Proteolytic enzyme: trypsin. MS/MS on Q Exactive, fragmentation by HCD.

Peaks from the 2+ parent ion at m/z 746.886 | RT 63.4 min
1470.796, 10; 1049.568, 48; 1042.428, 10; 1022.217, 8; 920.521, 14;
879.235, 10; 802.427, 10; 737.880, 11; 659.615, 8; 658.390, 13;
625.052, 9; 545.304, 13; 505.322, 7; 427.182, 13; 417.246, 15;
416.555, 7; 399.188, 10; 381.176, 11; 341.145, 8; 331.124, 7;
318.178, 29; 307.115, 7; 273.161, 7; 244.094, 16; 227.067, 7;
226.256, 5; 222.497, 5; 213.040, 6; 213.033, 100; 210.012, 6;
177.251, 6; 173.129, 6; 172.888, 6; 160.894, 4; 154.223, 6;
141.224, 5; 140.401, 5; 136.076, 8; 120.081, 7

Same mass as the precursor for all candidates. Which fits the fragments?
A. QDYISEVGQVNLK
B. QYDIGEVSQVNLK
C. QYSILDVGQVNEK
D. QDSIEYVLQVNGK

D

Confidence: 99%
Labelled peaks:
  318.178 y3
  417.246 y4
  545.304 y5
  658.390 y6
  920.521 y8
  1049.568 y9
  244.094 b2
  331.124 b3
  227.067 b2-17
  427.182 b4-17
  737.880 precursor-18(2+)
  136.076 immonium Y